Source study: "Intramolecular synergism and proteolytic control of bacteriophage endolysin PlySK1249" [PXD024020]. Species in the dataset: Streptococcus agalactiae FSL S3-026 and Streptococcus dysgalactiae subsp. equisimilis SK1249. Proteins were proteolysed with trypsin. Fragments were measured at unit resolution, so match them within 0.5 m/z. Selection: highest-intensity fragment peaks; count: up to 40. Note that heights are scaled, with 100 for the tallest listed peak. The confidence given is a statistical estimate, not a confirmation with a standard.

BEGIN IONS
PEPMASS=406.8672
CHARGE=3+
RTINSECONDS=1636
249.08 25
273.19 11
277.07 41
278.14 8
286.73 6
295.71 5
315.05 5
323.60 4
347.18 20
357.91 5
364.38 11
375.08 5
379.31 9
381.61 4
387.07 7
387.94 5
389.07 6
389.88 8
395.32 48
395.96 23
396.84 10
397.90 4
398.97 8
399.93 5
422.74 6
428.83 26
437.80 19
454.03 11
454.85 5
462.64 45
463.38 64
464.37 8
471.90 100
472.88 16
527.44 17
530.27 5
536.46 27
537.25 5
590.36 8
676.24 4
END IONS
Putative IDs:
1. FEQSHQSLSR	0.99
Modified residues: none; Molecular formula: C51H79N17O18; Monoisotopic mass: 1217.5789 Da; Mass error: +0.7 ppm; Matched intensity: 38%; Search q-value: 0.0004; From protein: Ribosome-recycling factor (frr, P66740); Position in protein: 13-22; Taxon: Streptococcus agalactiae; Precursor neutral mass: 1217.580 Da; Residues the ladder does not order: Q3-S4, L8-R10
Peaks accounted for: 590.36 (y5), 295.71 (y5 2+), 364.38 (y6 2+), 471.90 (y8 2+), 536.46 (y9 2+), 277.07 (b2), 379.31 (b6 2+), 422.74 (b7 2+), 527.44 (y9-H2O 2+), 249.08 (a2)